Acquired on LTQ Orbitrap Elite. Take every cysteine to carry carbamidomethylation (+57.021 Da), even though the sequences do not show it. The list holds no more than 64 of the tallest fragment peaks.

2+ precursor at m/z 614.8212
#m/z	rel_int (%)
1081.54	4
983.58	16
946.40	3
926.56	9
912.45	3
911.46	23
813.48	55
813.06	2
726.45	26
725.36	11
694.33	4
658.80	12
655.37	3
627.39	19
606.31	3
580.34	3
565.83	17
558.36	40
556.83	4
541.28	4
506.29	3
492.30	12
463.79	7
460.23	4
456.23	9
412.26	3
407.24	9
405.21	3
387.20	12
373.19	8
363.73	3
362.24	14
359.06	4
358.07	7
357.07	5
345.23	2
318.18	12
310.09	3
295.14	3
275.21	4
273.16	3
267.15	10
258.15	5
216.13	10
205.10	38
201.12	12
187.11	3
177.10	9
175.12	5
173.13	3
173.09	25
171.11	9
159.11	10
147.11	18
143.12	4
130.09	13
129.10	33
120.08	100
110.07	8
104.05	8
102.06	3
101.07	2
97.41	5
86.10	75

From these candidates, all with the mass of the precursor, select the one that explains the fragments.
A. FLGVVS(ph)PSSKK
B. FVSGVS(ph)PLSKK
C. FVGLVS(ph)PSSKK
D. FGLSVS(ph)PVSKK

D, FGLSVS(ph)PVSKK.

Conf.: 0.99
Explained peaks: 86.10 = imm L/I, 120.08 = imm F, 129.10 = y1-H2O+, 130.09 = y1-NH3+, 143.12 = internal GL-CO, 147.11 = y1+, 159.11 = internal SV-CO, 171.11 = internal GL, 173.13 = internal LS-CO, 177.10 = a2+, 187.11 = internal SV, 201.12 = internal LS, 205.10 = b2+, 216.13 = internal SK, 258.15 = internal GLS, 275.21 = y2+, 318.18 = b3+, 362.24 = y3+, 363.73 = y7-H3PO4++, 387.20 = b4-H2O+, 405.21 = b4+, 407.24 = y8-H3PO4++, 412.26 = internal PVSK, 456.23 = y8++, 463.79 = y9-H3PO4++, 492.30 = y10-H3PO4++, 541.28 = y10++, 558.36 = y5+, 565.83 = precursor-H3PO4++, 606.31 = precursor-NH3++, 627.39 = y6-H3PO4+, 725.36 = y6+, 726.45 = y7-H3PO4+, 813.48 = y8-H3PO4+, 911.46 = y8+, 912.45 = y8+ isotope, 926.56 = y9-H3PO4+, 983.58 = y10-H3PO4+